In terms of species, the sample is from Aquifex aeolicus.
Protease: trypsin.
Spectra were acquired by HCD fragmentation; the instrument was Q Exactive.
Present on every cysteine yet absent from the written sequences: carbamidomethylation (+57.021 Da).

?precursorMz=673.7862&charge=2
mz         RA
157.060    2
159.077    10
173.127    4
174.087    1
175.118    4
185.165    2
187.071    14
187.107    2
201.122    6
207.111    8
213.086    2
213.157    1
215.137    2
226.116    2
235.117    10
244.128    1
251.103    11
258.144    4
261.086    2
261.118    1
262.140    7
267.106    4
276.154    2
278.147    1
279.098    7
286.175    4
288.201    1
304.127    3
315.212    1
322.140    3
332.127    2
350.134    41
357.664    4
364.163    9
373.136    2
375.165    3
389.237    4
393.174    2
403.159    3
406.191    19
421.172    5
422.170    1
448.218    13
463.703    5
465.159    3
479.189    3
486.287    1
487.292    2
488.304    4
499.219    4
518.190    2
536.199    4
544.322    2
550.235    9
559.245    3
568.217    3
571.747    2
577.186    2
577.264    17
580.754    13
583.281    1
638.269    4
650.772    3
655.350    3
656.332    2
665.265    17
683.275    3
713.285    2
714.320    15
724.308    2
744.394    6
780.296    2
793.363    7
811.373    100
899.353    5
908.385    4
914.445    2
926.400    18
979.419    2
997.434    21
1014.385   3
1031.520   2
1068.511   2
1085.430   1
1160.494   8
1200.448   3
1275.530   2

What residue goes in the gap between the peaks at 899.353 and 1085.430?
It works out to 186.077, which fits tryptophan (W) (residue mass 186.079).

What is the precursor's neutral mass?
1345.558 Da, obtained as 2 × (m/z − 1.00728).

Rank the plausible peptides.
ADYADPHEWDK - 0.99

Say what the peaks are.
mz,ion
262.140,y2
448.218,y3
577.264,y4
714.320,y5
357.664,y5 2+
811.373,y6
406.191,y6 2+
926.400,y7
463.703,y7 2+
997.434,y8
499.219,y8 2+
1160.494,y9
580.754,y9 2+
1275.530,y10
638.269,y10 2+
187.071,b2
350.134,b3
421.172,b4
536.199,b5
899.353,b8
1085.430,b9
1200.448,b10
244.128,y2-H2O
559.245,y4-H2O
793.363,y6-H2O
908.385,y7-H2O
979.419,y8-H2O
571.747,y9-H2O 2+
332.127,b3-H2O
403.159,b4-H2O
518.190,b5-H2O
159.077,a2
322.140,a3
393.174,a4
213.086,internal DP
235.117,internal PH
251.103,internal DY-CO
279.098,internal DY
364.163,internal PHE
465.159,internal DYAD
479.189,internal DPHE
568.217,internal HEWD
665.265,internal PHEWD

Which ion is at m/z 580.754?
m/z 580.754 is assigned as y9 2+, that is, the last 9 residues (YADPHEWDK), charge 2+.

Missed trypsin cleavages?
None were missed.

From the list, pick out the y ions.
y2, y3, y4, y5, y6, y7, y8, y9 and y10.